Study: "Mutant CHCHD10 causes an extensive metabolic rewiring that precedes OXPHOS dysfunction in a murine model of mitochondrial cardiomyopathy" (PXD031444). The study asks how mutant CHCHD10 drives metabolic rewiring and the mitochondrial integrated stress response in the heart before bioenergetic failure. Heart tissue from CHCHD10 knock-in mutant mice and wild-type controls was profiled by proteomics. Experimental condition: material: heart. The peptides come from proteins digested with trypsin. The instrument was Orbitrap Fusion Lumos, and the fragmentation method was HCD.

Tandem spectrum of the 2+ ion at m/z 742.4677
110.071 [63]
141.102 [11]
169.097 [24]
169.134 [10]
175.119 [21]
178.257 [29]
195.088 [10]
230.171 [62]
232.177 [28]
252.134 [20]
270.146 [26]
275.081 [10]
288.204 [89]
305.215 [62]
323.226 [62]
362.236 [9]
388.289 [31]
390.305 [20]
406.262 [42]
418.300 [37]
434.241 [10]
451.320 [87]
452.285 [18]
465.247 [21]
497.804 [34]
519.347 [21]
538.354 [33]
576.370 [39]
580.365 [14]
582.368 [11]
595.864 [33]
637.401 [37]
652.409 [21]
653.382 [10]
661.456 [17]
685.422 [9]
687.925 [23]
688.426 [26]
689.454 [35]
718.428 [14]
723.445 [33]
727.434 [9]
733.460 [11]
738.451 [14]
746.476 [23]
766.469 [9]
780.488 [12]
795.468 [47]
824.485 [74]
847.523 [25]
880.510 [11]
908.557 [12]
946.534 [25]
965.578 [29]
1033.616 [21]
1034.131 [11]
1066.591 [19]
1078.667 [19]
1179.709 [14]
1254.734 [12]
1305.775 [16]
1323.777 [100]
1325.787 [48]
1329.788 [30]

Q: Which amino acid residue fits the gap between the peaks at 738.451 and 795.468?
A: A difference of 57.017 is observed; it matches glycine (G), residue mass 57.021.

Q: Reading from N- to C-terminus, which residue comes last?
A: That is lysine (K).

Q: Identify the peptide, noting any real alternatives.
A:
- [TMTpro]-TLGLGTWK[TMTpro] (very likely, 90%)

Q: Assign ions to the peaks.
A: whole tag = 305.22 | b1 = 406.26 | y1 = 451.32 | b2 = 519.35 | b3 = 576.37 | y2 = 637.40 | a4 = 661.46 | b4 = 689.45 | precursor-18^2+ = 733.46 | y3 = 738.45 | b5 = 746.48 | y4 = 795.47 | b6 = 847.52 | y5 = 908.56 | y6 = 965.58 | y7 = 1078.67